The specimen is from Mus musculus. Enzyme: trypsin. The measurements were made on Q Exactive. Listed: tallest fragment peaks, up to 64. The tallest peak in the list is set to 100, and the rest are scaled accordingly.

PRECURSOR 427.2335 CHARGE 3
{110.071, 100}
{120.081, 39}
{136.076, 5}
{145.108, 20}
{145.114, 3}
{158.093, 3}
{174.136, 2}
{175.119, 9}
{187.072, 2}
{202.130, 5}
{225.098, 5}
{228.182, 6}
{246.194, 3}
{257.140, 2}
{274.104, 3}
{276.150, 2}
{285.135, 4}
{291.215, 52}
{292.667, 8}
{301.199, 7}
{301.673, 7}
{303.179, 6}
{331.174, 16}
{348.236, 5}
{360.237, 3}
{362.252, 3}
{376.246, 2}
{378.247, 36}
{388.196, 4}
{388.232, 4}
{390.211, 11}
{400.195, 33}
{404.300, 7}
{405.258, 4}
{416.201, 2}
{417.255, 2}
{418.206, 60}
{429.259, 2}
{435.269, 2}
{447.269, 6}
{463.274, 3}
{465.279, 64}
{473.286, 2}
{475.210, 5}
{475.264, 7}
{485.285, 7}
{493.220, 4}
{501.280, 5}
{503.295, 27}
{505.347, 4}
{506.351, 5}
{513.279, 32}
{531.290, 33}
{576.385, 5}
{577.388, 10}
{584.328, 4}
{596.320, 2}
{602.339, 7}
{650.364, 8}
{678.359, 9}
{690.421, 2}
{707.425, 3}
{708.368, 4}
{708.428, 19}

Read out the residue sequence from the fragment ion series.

In neutral form, the 3+ precursor at m/z 427.2335 has a mass of 1278.679 Da.

The y ions, taken from the C-terminus, build up from water plus a proton (19.018):
y1 291.215: +272.197 = K(+144.10)
y2 378.247: +87.032 = S
y3 465.279: +87.032 = S
y4 602.339: +137.060 = H
MH+ minus the last y ion: 677.35 = an unassigned stretch

b series, N-terminal residue first, counted from a proton (1.007):
b1 202.130: +201.123 = G with the terminal +144.10
b2 331.174: +129.044 = E
b3 418.206: +87.032 = S
b4 531.290: +113.084 = L/I
b5 678.359: +147.069 = F

matched_peptide = [iTRAQ4plex]-GESLFHSSK[iTRAQ4plex]; calculated_mass = 1278.681 Da. The steps do not tell L from I, so the letters chosen there are not shown by the ladders.

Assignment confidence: 99%
Ions assigned:
110.071 imm(H)
120.081 imm(F)
145.108 tag ion
174.136 a1
202.130 b1
225.098 HS internal
257.140 FH-CO internal
285.135 FH internal
291.215 y1
292.667 y4-H2O++
301.673 y4++
303.179 a2
331.174 b2
360.237 y2-H2O
378.247 y2
390.211 a3
400.195 b3-H2O
418.206 b3
447.269 y3-H2O
465.279 y3
475.264 y7++
503.295 a4
513.279 b4-H2O
531.290 b4
584.328 y4-H2O
602.339 y4
650.364 a5
678.359 b5